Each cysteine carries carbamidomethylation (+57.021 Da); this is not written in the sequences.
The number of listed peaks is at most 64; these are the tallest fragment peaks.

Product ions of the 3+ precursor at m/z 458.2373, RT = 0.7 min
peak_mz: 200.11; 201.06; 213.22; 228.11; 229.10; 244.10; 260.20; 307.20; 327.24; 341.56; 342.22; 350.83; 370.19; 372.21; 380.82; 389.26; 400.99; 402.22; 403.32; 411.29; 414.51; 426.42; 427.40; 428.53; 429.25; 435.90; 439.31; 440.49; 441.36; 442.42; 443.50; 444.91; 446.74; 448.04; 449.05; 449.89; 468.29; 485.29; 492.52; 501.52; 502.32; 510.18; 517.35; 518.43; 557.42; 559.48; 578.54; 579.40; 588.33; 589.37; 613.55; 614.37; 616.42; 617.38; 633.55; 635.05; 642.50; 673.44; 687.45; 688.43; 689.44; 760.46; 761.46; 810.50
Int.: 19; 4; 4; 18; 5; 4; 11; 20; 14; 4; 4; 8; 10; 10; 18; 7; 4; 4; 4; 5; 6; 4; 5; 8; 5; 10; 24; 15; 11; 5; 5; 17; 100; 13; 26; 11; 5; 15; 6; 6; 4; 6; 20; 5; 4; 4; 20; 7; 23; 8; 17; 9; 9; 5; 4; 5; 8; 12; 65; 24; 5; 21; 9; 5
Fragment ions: 260.20 -> y2 +IK, 402.22 -> y4 +AA, 517.35 -> y5 +D, 616.42 -> y6 +V, 673.44 -> y7 +G, 760.46 -> y8 +S, 380.82 -> y8^2+, 444.91 -> y9^2+ +Q, 501.52 -> y10^2+ +I, 244.10 -> b3 +AGD, 372.21 -> b4 +Q, 485.29 -> b5 +I, 350.83 -> b7^2+ +QS, 435.90 -> y9-H2O^2+, 642.50 -> y13-H2O^2+, 468.29 -> b5-NH3, 370.19 -> b8-H2O^2+, 518.43 -> y5 iso1, 761.46 -> y8 iso1
Best match: AGDQIQSGVDAAIK, 99%
Theoretical neutral mass: 1371.6994 Da; Mass error: -6.8 ppm; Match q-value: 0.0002; Measured neutral mass: 1371.690 Da; Residues the ladder does not order: A1-D3, I13-K14

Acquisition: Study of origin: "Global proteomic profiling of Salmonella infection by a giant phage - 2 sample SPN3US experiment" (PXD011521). Proteolysis was carried out with trypsin. Measured on LTQ Orbitrap Velos. MS2 resolution: low (0.5 m/z tolerance).